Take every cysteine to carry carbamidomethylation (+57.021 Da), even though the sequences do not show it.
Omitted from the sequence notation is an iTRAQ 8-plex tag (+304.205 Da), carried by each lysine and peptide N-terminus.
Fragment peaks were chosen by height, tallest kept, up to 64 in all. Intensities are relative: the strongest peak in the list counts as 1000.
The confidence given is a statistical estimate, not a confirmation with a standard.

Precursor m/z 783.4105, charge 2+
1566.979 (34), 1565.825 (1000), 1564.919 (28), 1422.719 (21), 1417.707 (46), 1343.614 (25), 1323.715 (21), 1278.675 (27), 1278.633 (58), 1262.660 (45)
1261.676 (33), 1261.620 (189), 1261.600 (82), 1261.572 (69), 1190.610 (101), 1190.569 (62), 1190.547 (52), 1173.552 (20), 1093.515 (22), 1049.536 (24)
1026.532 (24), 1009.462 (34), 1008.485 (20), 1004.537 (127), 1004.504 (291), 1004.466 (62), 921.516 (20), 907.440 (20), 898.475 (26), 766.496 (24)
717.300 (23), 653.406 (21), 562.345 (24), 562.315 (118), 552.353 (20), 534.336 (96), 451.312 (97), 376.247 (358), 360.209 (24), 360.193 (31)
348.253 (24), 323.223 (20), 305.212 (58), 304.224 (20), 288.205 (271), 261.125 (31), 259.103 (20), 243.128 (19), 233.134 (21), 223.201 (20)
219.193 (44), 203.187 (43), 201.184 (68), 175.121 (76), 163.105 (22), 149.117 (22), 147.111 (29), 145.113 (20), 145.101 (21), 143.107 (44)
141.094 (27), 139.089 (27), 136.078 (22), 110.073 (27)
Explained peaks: [(175.121, "y1"), (288.205, "y2"), (1004.504, "y8"), (1190.610, "y9"), (376.247, "b1"), (921.516, "b5"), (1278.633, "b8"), (1173.552, "y9-NH3"), (1261.620, "b8-NH3"), (348.253, "a1"), (534.336, "a2"), (360.193, "internal-PYV"), (136.078, "imm Y"), (305.212, "whole tag")]
Suggested sequence: AWPYVQNDLR (98%)
Modifications: only the fixed ones; Monoisotopic mass: 1564.8305 Da; Precursor mass error: -15.3 ppm; Backbone bonds with an ion: 5 of 9; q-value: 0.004; Precursor neutral mass: 1564.806 Da; Residues whose order the peaks leave open: P3-V5, Q6-D8

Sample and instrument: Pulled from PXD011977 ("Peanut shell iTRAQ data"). The sample was prepared from Arachis hypogaea. Sample details: run type: fraction series; material: shell; extract: high-pH reversed-phase peptide fraction; itraq channels: mixed treatment conditions. The proteins underwent trypsin digestion. Spectra were acquired on TripleTOF 5600.